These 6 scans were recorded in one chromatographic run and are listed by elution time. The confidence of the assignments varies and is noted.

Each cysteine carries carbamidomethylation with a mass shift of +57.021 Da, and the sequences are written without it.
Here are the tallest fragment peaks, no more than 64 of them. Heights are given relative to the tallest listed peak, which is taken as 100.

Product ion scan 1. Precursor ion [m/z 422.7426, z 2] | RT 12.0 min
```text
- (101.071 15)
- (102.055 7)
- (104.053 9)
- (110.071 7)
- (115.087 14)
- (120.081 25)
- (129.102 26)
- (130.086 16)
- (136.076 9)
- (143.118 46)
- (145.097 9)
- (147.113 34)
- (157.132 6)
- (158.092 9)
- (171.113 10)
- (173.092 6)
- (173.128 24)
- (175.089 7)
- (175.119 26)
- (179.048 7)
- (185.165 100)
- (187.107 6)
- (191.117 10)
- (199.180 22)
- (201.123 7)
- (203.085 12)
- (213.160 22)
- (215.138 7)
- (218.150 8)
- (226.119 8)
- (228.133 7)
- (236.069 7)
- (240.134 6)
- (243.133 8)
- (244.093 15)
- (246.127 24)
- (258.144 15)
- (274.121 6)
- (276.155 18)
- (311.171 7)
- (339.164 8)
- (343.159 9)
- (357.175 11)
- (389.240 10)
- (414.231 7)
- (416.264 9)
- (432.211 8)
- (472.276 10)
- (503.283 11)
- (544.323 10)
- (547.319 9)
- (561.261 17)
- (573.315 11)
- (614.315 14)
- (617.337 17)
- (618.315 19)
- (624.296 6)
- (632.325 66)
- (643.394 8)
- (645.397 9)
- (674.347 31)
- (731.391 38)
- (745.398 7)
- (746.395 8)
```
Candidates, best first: {"LVENLEK": "very strong"}
Precursor error: +0.5 ppm; Precursor neutral mass: 843.471 Da; Order not shown by the fragments: none
Peak assignments:
```text
- (101.071 15) none
- (102.055 7) E immonium
- (104.053 9) none
- (110.071 7) none
- (115.087 14) none
- (120.081 25) none
- (129.102 26) y1-H2O
- (130.086 16) y1-NH3
- (136.076 9) none
- (143.118 46) none
- (145.097 9) none
- (147.113 34) y1
- (157.132 6) none
- (158.092 9) none
- (171.113 10) none
- (173.092 6) none
- (173.128 24) none
- (175.089 7) none
- (175.119 26) none
- (179.048 7) none
- (185.165 100) a2
- (187.107 6) none
- (191.117 10) none
- (199.180 22) none
- (201.123 7) none
- (203.085 12) none
- (213.160 22) b2
- (215.138 7) none
- (218.150 8) none
- (226.119 8) none
- (228.133 7) none
- (236.069 7) none
- (240.134 6) none
- (243.133 8) none
- (244.093 15) none
- (246.127 24) none
- (258.144 15) y2-H2O
- (274.121 6) none
- (276.155 18) y2
- (311.171 7) none
- (339.164 8) internal ENL-H2O
- (343.159 9) internal VEN
- (357.175 11) internal ENL
- (389.240 10) y3
- (414.231 7) prec-NH3++
- (416.264 9) none
- (432.211 8) none
- (472.276 10) none
- (503.283 11) y4
- (544.323 10) none
- (547.319 9) none
- (561.261 17) none
- (573.315 11) none
- (614.315 14) y5-H2O
- (617.337 17) none
- (618.315 19) none
- (624.296 6) none
- (632.325 66) y5
- (643.394 8) none
- (645.397 9) none
- (674.347 31) none
- (731.391 38) y6
- (745.398 7) none
- (746.395 8) none
```

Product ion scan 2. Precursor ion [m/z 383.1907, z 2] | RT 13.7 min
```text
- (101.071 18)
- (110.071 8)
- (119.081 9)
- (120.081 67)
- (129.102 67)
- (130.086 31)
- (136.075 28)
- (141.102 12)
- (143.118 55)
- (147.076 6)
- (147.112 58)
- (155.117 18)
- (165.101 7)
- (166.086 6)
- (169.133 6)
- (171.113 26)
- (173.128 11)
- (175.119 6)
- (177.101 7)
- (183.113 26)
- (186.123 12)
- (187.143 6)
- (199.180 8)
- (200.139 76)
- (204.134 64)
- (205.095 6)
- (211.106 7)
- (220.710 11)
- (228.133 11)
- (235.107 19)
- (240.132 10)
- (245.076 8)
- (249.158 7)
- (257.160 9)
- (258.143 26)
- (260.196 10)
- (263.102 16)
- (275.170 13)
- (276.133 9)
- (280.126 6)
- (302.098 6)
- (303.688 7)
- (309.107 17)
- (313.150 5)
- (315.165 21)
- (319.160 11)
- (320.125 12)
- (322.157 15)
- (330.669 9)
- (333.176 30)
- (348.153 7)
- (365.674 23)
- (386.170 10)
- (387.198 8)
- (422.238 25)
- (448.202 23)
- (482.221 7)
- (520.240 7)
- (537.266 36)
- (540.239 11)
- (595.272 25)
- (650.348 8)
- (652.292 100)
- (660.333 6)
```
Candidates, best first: {"LGFDEGK": "very strong"}
Precursor error: -4.7 ppm; Precursor neutral mass: 764.367 Da; Order not shown by the fragments: none
Peak assignments:
```text
- (101.071 18) none
- (110.071 8) none
- (119.081 9) none
- (120.081 67) F immonium
- (129.102 67) y1-H2O
- (130.086 31) y1-NH3
- (136.075 28) none
- (141.102 12) none
- (143.118 55) a2
- (147.076 6) none
- (147.112 58) y1
- (155.117 18) none
- (165.101 7) none
- (166.086 6) none
- (169.133 6) none
- (171.113 26) b2
- (173.128 11) none
- (175.119 6) none
- (177.101 7) internal GF-CO
- (183.113 26) none
- (186.123 12) y2-H2O
- (187.143 6) none
- (199.180 8) none
- (200.139 76) none
- (204.134 64) y2
- (205.095 6) internal GF
- (211.106 7) none
- (220.710 11) none
- (228.133 11) none
- (235.107 19) internal FD-CO
- (240.132 10) none
- (245.076 8) internal DE
- (249.158 7) none
- (257.160 9) none
- (258.143 26) none
- (260.196 10) none
- (263.102 16) internal FD
- (275.170 13) none
- (276.133 9) none
- (280.126 6) none
- (302.098 6) internal DEG
- (303.688 7) none
- (309.107 17) none
- (313.150 5) none
- (315.165 21) y3-H2O
- (319.160 11) none
- (320.125 12) internal GFD
- (322.157 15) none
- (330.669 9) none
- (333.176 30) y3
- (348.153 7) none
- (365.674 23) none
- (386.170 10) none
- (387.198 8) none
- (422.238 25) none
- (448.202 23) y4
- (482.221 7) none
- (520.240 7) none
- (537.266 36) none
- (540.239 11) none
- (595.272 25) y5
- (650.348 8) none
- (652.292 100) y6
- (660.333 6) none
```

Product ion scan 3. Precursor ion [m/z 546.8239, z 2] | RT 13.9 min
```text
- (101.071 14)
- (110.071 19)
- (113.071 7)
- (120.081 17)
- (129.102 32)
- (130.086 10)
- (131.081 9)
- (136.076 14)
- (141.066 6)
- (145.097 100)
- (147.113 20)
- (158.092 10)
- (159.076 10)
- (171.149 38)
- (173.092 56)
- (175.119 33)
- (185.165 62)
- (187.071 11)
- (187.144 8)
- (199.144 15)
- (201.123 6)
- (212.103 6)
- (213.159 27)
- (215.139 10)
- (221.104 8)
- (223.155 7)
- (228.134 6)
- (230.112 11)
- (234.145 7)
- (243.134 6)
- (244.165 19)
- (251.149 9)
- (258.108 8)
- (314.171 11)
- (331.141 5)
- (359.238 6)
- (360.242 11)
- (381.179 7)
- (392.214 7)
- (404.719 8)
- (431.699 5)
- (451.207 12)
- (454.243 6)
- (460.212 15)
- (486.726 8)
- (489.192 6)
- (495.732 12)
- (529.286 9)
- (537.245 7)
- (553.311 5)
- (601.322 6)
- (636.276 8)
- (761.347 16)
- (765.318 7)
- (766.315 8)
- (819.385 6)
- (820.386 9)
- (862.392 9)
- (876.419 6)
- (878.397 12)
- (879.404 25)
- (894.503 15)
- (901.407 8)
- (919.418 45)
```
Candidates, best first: none found
Precursor neutral mass: 1091.633 Da

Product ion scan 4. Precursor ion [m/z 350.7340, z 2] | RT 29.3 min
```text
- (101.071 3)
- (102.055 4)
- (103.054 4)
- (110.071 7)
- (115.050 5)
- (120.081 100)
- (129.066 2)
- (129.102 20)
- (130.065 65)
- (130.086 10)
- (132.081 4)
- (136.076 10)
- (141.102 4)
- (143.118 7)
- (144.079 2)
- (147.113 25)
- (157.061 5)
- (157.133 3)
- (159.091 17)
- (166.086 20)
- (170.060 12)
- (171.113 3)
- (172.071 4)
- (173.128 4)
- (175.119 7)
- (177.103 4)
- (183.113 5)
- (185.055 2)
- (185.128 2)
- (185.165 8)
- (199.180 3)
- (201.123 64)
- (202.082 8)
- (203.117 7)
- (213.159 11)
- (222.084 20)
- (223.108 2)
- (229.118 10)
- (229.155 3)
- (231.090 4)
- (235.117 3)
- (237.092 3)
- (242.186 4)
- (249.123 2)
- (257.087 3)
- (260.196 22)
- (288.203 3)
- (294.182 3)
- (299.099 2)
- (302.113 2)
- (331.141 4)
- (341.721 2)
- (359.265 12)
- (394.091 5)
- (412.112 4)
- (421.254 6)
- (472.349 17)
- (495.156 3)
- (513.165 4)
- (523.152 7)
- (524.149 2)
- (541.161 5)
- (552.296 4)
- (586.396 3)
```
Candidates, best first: unknown
Precursor neutral mass: 699.453 Da

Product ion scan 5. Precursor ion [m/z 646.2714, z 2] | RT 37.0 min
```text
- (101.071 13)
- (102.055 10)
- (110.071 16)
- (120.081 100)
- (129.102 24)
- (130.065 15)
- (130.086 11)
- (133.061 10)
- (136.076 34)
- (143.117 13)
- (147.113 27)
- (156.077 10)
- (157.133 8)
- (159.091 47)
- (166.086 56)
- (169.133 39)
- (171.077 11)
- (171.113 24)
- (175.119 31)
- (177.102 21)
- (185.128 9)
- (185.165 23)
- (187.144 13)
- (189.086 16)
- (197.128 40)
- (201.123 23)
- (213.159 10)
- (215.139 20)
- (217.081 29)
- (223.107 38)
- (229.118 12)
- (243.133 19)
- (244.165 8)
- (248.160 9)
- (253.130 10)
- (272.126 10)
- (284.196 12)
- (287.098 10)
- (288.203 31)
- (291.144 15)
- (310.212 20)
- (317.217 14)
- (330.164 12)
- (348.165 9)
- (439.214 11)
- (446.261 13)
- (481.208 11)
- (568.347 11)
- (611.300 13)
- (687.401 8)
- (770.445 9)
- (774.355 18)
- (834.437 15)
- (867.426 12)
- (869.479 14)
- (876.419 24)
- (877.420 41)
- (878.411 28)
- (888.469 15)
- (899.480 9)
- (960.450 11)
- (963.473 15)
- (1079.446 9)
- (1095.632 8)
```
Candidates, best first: unknown
Precursor neutral mass: 1290.528 Da

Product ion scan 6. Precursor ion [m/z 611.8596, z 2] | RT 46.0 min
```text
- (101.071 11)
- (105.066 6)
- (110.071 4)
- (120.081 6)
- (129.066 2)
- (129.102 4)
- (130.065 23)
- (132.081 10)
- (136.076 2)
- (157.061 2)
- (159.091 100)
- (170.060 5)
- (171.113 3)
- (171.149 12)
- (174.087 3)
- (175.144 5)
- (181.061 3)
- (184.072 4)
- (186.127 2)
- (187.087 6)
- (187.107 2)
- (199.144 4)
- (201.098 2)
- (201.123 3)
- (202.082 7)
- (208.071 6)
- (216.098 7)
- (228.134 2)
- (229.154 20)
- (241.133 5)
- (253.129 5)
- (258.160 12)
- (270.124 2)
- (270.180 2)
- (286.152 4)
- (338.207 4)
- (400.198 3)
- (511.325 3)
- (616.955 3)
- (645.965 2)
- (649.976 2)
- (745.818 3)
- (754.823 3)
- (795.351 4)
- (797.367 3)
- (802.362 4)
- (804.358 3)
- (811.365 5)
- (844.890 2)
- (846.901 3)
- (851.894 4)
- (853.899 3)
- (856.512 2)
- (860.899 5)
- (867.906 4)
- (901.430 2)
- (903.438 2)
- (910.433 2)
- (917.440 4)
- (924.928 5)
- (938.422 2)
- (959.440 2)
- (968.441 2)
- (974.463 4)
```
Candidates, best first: unidentified
Precursor neutral mass: 1221.705 Da

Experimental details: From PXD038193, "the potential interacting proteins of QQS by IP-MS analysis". The biological source of the sample is Arabidopsis thaliana. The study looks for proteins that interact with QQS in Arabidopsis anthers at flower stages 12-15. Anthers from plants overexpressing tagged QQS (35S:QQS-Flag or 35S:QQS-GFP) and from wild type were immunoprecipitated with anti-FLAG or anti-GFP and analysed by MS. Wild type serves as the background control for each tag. The sample: material: anthers; time: flower stage 12-15; genotype: wild type; extract: anti-FLAG immunoprecipitation. Digest: trypsin. Spectra were recorded on LTQ using HCD fragmentation.